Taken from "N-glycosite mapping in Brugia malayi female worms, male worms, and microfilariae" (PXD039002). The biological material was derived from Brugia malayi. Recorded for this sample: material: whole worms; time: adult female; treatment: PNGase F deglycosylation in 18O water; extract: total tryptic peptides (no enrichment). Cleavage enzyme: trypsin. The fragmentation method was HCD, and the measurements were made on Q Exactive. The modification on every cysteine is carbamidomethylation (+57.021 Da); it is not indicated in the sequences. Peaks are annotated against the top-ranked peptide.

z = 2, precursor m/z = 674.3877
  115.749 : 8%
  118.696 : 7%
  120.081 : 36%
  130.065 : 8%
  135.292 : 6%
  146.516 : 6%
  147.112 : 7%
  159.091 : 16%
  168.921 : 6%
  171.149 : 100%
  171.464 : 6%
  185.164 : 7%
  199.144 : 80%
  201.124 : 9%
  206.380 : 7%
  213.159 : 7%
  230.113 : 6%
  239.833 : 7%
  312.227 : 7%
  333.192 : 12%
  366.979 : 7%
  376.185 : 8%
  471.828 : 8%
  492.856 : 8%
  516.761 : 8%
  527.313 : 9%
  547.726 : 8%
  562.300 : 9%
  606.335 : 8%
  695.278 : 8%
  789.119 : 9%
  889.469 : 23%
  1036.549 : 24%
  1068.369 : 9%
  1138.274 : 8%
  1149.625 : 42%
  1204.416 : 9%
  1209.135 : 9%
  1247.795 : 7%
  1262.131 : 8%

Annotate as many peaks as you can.
147.112 [y1+ +K], 333.192 [y2+ +W], 562.300 [y5+ +SAA], 889.469 [y8+ +DIV], 1036.549 [y9+ +F], 1149.625 [y10+ +L], 199.144 [b2+ +VV], 312.227 [b3+ +L], 171.149 [a2+], 185.164 [int. VL-CO], 213.159 [int. VL], 230.113 [int. SAA], 376.185 [int. LFD], 120.081 [imm(F)], 159.091 [imm(W)]

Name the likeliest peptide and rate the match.
VVLFDIVSAAWK 0.99